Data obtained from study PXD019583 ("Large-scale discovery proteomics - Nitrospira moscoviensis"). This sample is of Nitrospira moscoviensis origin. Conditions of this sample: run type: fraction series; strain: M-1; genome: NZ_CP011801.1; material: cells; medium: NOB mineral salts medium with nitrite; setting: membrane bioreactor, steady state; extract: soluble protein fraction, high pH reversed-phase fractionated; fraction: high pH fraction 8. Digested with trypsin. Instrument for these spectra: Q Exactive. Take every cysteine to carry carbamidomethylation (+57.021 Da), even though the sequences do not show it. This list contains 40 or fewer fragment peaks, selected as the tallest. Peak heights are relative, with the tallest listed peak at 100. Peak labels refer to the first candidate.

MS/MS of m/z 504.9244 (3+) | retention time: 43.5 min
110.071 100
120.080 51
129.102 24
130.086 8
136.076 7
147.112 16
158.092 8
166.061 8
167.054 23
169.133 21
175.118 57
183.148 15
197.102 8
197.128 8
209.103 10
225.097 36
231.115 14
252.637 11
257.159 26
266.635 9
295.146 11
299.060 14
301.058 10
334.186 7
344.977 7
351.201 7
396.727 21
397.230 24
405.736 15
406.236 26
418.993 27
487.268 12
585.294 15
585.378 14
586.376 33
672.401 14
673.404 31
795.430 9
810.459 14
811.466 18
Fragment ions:
110.071  Imm-H
120.080  Imm-F
129.102  y1-H2O
130.086  y1-NH3
147.112  y1
197.102  a2
225.097  b2
266.635  b5++
295.146  b6++
351.201  y3
585.294  y5
795.430  y7
Assignment: SHGIHGEPISFGFK
Probability: 0.99
Not ruled out: none
Molecular formula: C70H101N19O19 | Error: -0.5 ppm | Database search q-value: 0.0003 | Species: Nitrospira moscoviensis | Observed mass: 1511.751 Da